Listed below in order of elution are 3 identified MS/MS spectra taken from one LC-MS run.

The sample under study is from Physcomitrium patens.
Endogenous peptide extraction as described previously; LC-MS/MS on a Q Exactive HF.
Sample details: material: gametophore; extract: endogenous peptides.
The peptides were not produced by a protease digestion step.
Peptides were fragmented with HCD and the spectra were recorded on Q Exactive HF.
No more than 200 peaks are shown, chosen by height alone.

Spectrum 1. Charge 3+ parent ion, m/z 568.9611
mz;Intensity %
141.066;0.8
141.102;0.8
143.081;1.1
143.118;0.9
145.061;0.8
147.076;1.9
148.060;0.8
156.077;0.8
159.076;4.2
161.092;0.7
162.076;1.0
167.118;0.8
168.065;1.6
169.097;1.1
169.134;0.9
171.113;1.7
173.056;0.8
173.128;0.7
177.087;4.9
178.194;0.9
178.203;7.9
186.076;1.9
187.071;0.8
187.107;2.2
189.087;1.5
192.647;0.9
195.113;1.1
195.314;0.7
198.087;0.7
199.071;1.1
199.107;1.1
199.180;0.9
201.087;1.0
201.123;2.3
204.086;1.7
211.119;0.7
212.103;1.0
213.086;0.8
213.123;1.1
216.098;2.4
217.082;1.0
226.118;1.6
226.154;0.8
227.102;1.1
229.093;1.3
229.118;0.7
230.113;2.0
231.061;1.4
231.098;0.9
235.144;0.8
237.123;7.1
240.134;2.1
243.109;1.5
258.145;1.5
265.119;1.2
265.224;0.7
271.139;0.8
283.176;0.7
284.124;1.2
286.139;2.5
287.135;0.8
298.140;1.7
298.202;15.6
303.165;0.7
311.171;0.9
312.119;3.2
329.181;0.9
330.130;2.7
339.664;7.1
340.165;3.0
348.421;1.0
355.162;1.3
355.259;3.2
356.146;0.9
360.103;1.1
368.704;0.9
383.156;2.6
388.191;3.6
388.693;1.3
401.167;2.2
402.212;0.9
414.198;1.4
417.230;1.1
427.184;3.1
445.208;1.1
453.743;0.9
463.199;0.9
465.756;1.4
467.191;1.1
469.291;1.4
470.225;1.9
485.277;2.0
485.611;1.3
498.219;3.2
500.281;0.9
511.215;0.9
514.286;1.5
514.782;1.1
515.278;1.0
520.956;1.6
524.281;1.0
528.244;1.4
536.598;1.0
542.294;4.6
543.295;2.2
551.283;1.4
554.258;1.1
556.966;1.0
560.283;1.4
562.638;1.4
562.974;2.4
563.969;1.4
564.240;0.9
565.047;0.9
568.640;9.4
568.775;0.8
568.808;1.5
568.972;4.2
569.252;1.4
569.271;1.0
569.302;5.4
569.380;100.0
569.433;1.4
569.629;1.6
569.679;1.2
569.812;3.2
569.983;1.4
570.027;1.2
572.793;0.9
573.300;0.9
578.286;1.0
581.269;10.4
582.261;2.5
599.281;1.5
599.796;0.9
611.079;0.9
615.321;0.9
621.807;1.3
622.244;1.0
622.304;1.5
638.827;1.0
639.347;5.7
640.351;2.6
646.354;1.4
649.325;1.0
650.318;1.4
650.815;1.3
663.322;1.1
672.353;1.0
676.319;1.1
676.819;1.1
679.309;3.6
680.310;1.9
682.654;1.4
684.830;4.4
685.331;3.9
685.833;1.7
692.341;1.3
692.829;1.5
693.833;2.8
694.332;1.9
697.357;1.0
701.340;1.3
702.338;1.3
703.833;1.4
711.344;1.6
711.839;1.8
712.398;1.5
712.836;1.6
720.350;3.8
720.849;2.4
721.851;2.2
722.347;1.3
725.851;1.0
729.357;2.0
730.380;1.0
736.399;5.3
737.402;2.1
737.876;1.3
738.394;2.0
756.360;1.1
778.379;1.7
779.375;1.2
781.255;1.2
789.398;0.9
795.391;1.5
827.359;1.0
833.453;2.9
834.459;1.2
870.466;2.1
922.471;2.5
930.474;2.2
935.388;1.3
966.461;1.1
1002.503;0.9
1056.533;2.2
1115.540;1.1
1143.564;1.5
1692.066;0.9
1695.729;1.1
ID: PNSGAPGPPPPPPPPGKSG
Probability correct: 0.90
What each peak is: 542.294 = y6, 639.347 = y7, 736.399 = y8, 368.704 = y8²⁺, 833.453 = y9, 417.230 = y9²⁺, 465.756 = y10²⁺, 514.286 = y11²⁺, 212.103 = b2, 581.269 = b7, 145.061 = y2-H2O, 524.281 = y6-H2O, 311.171 = y7-H2O²⁺, 738.394 = y17-H2O²⁺, 564.240 = b7-NH3, 271.139 = a3, 543.295 = y6+i, 640.351 = y7+i, 737.402 = y8+i, 834.459 = y9+i

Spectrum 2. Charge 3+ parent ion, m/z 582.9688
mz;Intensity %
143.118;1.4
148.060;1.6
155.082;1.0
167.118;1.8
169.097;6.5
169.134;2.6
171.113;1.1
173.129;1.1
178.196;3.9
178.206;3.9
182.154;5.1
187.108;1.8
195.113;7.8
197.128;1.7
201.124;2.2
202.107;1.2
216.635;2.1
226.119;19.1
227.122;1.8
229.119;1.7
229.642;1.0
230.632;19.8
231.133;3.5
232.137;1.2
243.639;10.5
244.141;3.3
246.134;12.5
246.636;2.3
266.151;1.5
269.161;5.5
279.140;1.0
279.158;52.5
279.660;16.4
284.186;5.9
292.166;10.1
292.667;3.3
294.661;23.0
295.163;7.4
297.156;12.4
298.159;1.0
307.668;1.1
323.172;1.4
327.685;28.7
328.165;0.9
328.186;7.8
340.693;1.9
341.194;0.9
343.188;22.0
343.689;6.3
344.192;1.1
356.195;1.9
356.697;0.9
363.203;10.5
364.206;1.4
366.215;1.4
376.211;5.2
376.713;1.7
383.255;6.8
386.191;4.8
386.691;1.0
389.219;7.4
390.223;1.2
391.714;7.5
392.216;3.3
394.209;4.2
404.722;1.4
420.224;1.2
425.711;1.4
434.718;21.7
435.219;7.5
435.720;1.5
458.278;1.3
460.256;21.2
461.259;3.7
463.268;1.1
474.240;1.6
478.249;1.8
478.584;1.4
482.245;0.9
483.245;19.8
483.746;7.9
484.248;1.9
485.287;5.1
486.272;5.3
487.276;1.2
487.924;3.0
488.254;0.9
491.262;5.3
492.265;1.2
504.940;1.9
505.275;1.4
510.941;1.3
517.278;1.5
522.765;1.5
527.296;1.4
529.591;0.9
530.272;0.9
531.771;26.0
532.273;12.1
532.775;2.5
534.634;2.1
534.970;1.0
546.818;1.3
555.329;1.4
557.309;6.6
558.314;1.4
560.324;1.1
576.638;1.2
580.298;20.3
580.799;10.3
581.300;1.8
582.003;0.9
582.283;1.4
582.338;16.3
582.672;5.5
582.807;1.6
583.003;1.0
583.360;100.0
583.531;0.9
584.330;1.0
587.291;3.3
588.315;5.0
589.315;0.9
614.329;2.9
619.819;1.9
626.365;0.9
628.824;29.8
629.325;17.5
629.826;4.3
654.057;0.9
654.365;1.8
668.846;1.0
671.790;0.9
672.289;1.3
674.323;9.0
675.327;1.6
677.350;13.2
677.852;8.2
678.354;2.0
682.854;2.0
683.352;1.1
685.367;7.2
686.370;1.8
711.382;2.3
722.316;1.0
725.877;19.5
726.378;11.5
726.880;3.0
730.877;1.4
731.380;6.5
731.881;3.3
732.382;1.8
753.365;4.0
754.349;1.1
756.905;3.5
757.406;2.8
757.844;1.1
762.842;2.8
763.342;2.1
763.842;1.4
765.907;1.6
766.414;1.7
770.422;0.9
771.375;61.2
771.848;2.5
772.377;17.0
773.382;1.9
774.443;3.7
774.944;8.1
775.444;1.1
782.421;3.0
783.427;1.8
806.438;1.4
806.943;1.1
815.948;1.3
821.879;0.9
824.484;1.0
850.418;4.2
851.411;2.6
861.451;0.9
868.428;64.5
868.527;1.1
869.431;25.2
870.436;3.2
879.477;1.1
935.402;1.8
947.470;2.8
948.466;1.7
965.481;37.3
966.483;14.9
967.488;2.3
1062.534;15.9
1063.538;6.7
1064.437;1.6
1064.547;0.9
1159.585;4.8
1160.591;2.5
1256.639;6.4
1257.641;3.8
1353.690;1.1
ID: GAPAPPPPPPPPSGGRPNS
Probability correct: 0.99
What each peak is: 530.272 = y5, 587.291 = y6, 674.323 = y7, 771.375 = y8, 386.191 = y8²⁺, 868.428 = y9, 434.718 = y9²⁺, 965.481 = y10, 483.245 = y10²⁺, 1062.534 = y11, 531.771 = y11²⁺, 1159.585 = y12, 580.298 = y12²⁺, 1256.639 = y13, 628.824 = y13²⁺, 1353.690 = y14, 677.350 = y14²⁺, 725.877 = y15²⁺, 226.119 = b3, 297.156 = b4, 394.209 = b5, 491.262 = b6, 588.315 = b7, 685.367 = b8, 782.421 = b9, 879.477 = b10, 753.365 = y8-H2O, 754.349 = y8-NH3, 850.418 = y9-H2O, 425.711 = y9-H2O²⁺, 947.470 = y10-H2O, 474.240 = y10-H2O²⁺, 522.765 = y11-H2O²⁺, 619.819 = y13-H2O²⁺, 269.161 = a4, 366.215 = a5, 463.268 = a6, 560.324 = a7, 167.118 = internal PP-CO, 169.097 = internal AP, 195.113 = internal PP, 266.151 = internal PAP, 292.166 = internal PPP, 363.203 = internal PAPP, 389.219 = internal PPPP, 460.256 = internal PAPPP, 486.272 = internal PPPPP, 557.309 = internal PAPPPP, 227.122 = b3+i, 298.159 = b4+i, 364.206 = internal PAPP+i, 386.691 = y8²⁺+i, 390.223 = internal PPPP+i, 435.219 = y9²⁺+i, 435.720 = y9²⁺+2i, 461.259 = internal PAPPP+i, 483.746 = y10²⁺+i, 484.248 = y10²⁺+2i, 487.276 = internal PPPPP+i, 492.265 = b6+i, 532.273 = y11²⁺+i, 532.775 = y11²⁺+2i, 558.314 = internal PAPPPP+i, 580.799 = y12²⁺+i, 581.300 = y12²⁺+2i, 589.315 = b7+i, 629.325 = y13²⁺+i, 629.826 = y13²⁺+2i, 675.327 = y7+i, 677.852 = y14²⁺+i, 678.354 = y14²⁺+2i, 686.370 = b8+i, 726.378 = y15²⁺+i, 726.880 = y15²⁺+2i, 772.377 = y8+i, 773.382 = y8+2i, 783.427 = b9+i, 869.431 = y9+i, 870.436 = y9+2i, 948.466 = y10-H2O+i, 966.483 = y10+i, 967.488 = y10+2i, 1063.538 = y11+i, 1064.547 = y11+2i, 1160.591 = y12+i, 1257.641 = y13+i

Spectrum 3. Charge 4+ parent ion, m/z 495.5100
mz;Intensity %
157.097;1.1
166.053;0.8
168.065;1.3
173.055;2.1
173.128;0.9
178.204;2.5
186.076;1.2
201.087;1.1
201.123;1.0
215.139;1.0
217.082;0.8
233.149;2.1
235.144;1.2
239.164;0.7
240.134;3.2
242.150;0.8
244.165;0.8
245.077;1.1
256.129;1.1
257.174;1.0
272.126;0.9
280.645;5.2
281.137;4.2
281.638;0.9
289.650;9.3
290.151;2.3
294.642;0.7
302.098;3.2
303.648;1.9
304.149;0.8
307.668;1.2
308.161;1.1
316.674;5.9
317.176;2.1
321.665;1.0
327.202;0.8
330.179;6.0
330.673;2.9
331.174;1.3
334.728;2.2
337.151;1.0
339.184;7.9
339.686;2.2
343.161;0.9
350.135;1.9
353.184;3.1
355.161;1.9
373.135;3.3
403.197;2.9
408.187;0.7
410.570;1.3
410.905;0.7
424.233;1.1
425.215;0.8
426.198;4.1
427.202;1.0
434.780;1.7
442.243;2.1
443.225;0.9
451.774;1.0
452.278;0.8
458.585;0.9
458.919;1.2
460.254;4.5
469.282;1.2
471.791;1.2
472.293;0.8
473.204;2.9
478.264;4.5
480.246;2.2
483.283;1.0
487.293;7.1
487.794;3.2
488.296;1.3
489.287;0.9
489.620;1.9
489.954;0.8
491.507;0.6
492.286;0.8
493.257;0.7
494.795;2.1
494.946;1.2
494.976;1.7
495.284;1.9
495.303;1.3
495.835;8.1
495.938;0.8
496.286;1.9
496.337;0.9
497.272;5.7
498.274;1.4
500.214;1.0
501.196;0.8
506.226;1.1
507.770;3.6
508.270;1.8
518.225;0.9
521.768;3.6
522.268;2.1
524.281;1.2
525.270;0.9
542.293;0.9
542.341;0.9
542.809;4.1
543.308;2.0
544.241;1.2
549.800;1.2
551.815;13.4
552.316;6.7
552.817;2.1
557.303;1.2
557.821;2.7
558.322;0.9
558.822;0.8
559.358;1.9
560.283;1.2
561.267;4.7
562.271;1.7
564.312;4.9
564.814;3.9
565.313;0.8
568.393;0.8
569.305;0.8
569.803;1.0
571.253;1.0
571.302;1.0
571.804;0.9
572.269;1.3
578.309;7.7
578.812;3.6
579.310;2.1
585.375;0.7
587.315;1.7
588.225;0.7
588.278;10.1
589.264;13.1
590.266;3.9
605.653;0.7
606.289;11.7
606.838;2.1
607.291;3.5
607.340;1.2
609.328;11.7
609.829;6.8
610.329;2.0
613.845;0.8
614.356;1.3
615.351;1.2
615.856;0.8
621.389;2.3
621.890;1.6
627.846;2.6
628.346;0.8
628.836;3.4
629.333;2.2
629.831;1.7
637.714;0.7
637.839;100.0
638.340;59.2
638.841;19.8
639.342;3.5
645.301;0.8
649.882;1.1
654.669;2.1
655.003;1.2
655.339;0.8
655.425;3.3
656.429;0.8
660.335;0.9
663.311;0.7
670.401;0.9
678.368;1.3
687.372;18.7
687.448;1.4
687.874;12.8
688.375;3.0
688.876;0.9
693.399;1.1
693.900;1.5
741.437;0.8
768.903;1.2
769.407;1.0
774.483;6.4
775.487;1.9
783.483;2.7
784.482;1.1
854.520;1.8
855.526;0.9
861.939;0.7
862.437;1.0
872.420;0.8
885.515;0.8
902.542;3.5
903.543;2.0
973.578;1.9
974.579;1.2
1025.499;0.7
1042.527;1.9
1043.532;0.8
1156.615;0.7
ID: QKDAYVGDEAQSKRGILT
Probability correct: 0.99
What each peak is: 233.149 = y2, 559.358 = y5, 687.448 = y6, 774.483 = y7, 902.542 = y8, 451.774 = y8²⁺, 973.578 = y9, 487.293 = y9²⁺, 551.815 = y10²⁺, 609.328 = y11²⁺, 637.839 = y12²⁺, 687.372 = y13²⁺, 458.585 = y13³⁺, 768.903 = y14²⁺, 861.939 = y16²⁺, 443.225 = b4, 606.289 = b5, 303.648 = b5²⁺, 353.184 = b6²⁺, 215.139 = y2-H2O, 885.515 = y8-NH3, 542.809 = y10-H2O²⁺, 628.836 = y12-H2O²⁺, 678.368 = y13-H2O²⁺, 240.134 = b2-NH3, 355.161 = b3-NH3, 425.215 = b4-H2O, 426.198 = b4-NH3, 588.278 = b5-H2O, 589.264 = b5-NH3, 294.642 = b5-H2O²⁺, 157.097 = internal VG, 173.055 = internal GD, 201.087 = internal EA, 217.082 = internal DE-CO, 245.077 = internal DE, 272.126 = internal VGD, 302.098 = internal GDE, 350.135 = internal DAY, 373.135 = internal GDEA, 304.149 = b5²⁺+i, 427.202 = b4-NH3+i, 452.278 = y8²⁺+i, 458.919 = y13³⁺+i, 487.794 = y9²⁺+i, 488.296 = y9²⁺+2i, 543.308 = y10-H2O²⁺+i, 552.316 = y10²⁺+i, 552.817 = y10²⁺+2i, 590.266 = b5-NH3+i, 607.291 = b5+i, 609.829 = y11²⁺+i, 610.329 = y11²⁺+2i, 629.333 = y12-H2O²⁺+i, 629.831 = y12-H2O²⁺+2i, 638.340 = y12²⁺+i, 638.841 = y12²⁺+2i, 639.342 = y12²⁺+3i, 687.874 = y13²⁺+i, 688.375 = y13²⁺+2i, 688.876 = y13²⁺+3i, 769.407 = y14²⁺+i, 775.487 = y7+i, 862.437 = y16²⁺+i, 903.543 = y8+i, 974.579 = y9+i